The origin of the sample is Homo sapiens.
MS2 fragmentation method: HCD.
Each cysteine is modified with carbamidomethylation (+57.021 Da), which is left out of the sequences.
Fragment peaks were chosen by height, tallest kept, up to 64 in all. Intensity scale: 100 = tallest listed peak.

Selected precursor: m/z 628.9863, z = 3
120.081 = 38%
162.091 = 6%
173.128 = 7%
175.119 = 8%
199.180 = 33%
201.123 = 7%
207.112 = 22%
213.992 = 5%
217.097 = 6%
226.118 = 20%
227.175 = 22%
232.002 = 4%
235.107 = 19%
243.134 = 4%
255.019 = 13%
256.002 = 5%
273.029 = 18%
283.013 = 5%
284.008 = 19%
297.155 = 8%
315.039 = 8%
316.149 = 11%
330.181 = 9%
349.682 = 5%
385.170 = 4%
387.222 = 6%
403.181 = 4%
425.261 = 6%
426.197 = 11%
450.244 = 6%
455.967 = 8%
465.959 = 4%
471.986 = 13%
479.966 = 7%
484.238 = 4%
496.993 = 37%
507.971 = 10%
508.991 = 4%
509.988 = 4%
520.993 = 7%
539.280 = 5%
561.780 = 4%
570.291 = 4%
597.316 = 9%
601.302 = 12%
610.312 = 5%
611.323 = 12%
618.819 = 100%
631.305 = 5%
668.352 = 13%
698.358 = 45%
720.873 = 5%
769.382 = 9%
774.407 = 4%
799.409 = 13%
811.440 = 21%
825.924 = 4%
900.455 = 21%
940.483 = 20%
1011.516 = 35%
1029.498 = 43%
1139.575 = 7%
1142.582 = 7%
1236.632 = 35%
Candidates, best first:
1. FSLSDVPQAEISGEHLR (almost certain)
Modified residues: none; Chemical formula: C82H129N23O28; Precursor mass error: -0.4 ppm; Share of listed intensity explained: 58%; Cleavages seen: 12 of 16; Organism: Homo sapiens; Neutral mass: 1883.937 Da; Order not fixed by the main ion series: F1-S2, S4-D5, G13-E14, H15-L16
Annotation: 120.081: F immonium; 173.128: SL-CO internal; 175.119: y1; 201.123: SL internal; 207.112: a2; 217.097: b2-H2O; 226.118: PQ internal; 235.107: b2; 243.134: EI internal; 297.155: PQA internal; 316.149: LSD internal; 330.181: b3-H2O; 349.682: y6++; 403.181: SLSD internal; 425.261: y3; 426.197: PQAE internal; 539.280: PQAEI internal; 561.780: y10-NH3++; 570.291: y10++; 610.312: y11-NH3++; 611.323: y5; 618.819: y11++; 631.305: b6-H2O; 668.352: y12++; 698.358: y6; 769.382: y14++; 811.440: y7; 825.924: y15++; 940.483: y8; 1011.516: y9; 1139.575: y10; 1236.632: y11